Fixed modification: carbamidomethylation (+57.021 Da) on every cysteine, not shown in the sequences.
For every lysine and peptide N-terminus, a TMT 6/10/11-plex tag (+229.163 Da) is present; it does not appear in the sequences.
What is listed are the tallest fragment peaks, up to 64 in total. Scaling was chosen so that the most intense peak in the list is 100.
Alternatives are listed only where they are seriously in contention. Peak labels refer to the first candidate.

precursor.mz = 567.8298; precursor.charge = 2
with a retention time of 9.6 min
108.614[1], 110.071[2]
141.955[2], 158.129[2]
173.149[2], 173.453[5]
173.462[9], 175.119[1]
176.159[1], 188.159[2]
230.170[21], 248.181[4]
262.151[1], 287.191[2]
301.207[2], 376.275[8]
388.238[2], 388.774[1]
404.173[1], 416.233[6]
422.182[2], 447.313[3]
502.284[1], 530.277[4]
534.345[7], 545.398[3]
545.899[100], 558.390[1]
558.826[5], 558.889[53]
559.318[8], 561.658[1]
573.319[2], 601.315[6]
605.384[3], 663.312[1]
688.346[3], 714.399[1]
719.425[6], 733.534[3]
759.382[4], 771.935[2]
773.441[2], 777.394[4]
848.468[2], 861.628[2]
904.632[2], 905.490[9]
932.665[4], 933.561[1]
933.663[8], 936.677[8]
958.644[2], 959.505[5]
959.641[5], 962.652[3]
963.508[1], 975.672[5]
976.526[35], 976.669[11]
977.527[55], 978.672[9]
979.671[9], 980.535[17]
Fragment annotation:
ion	m/z
y1	376.275
y2	447.313
y3	534.345
y4	605.384
y5	719.425
y6	848.468
b1	287.191
b2	416.233
b3	530.277
b4	601.315
b5	688.346
b6	759.382
a2	388.238
a3	502.284
a4	573.319
precursor-H2O++	558.826
precursor-NH3++	559.318
cleaved tag	230.170
Peptide: GENASAK (0.90)
Modifications: only the fixed ones
Molecular formula: C42[13C]8H85N11[15N]2O16
Intensity explained: 19%
Bond coverage: 6 of 6
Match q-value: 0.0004
Protein's organism: Homo sapiens

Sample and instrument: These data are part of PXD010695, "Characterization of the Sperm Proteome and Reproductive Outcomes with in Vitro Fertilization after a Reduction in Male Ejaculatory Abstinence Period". Sample origin: Homo sapiens. The sample: material: sperm from semen; clinical group: normal. The enzyme used for digestion was trypsin. The spectra come from Orbitrap Fusion, and fragmentation was by HCD.